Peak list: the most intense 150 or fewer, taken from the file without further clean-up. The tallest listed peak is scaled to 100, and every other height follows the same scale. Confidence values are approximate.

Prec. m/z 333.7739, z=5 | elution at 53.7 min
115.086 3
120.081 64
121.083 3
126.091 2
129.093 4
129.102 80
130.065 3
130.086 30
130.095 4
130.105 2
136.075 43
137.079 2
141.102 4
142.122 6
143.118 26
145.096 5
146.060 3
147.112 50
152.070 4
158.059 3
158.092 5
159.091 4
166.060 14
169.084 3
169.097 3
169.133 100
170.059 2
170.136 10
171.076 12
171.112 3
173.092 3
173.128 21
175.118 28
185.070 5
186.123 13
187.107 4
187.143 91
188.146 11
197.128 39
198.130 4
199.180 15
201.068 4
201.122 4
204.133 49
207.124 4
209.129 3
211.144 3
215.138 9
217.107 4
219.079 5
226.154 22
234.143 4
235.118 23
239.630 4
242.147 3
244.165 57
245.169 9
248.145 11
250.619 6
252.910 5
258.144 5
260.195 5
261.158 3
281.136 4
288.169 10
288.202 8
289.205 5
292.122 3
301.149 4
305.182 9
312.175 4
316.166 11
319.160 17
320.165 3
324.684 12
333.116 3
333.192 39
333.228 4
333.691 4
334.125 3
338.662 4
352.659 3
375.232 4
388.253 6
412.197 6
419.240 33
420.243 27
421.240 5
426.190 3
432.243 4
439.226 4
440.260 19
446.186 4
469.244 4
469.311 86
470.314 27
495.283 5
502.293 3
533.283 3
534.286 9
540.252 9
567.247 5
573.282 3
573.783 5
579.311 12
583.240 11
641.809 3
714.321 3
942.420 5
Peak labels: y1 147.11 | y2 204.13 | y3 319.16 | y4 432.24 | y5 579.31 | y10^2 573.28 | y11^2 641.81 | b2 173.09 | y1-H2O 129.10 | y1-NH3 130.09 | y2-H2O 186.12 | y2-NH3 187.11 | y3-H2O 301.15 | y8-H2O 942.42 | a2 145.10 | immonium F 120.08 | immonium F isotope 121.08 | y3 isotope 320.17
Proposed sequence: ATLPHGKEDHFIDGK, probability 99%
Monoisotopic mass: 1663.8318 Da
Error: +0.8 ppm
Share of listed intensity explained: 25%
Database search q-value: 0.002
Source protein: Vacuolar calcium ion transporter (VCX1, Q99385)
Protein positions: 181-195
Observed mass: 1663.833 Da
Order taken from the database: A1-T2, L3-P4, G6-H10

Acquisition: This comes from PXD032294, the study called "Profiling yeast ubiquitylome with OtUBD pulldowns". Material from Saccharomyces cerevisiae was analysed. Recorded for this sample: material: whole cell lysate, affinity pulldown eluate; medium: YPD; time: mid-exponential phase. The peptides come from proteins digested with trypsin. The mass spectrometer used for acquisition was Q Exactive.